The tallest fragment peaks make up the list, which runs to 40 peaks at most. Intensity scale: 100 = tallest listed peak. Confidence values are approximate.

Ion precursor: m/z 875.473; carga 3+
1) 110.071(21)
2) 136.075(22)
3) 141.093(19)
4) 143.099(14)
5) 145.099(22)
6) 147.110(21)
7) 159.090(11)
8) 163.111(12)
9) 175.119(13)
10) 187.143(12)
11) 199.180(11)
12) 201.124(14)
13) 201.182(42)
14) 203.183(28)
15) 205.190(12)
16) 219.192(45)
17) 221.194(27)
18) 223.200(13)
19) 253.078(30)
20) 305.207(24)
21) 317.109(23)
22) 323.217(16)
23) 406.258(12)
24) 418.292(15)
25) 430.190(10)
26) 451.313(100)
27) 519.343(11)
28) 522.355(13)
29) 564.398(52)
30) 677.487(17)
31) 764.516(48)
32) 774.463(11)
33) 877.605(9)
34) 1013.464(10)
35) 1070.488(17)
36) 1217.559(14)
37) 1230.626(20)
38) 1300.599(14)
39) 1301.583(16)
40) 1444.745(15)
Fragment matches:
451.313: y1+ +K(itraq8)
564.398: y2+ +L
677.487: y3+ +L
764.516: y4+ +S
877.605: y5+ +I
1013.464: b8+
1070.488: b9+ +G
1217.559: b10+ +F
1300.599: b11-H2O+
1301.583: b11-NH3+
199.180: a2+
201.124: int. IS
317.109: int. SND
430.190: int. ISND
110.071: Imm-H
136.075: Imm-Y
Suggested sequence: IIQHEDYNGFTISNDISLLK(itraq8)
P(correct): 45%
Lower-ranked matches: IIQHEDYNGFTLSNDISLLK(itraq8), probability 45%
I/L variants: identical fragment masses.

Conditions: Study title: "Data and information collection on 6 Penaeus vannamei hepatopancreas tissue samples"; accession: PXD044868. Source organism: Penaeus vannamei. Recorded for this sample: material: hepatopancreas; treatment: white spot syndrome virus infection; time: 12 h post infection. Digestion of the proteins employed trypsin. Acquisition instrument: Q Exactive HF.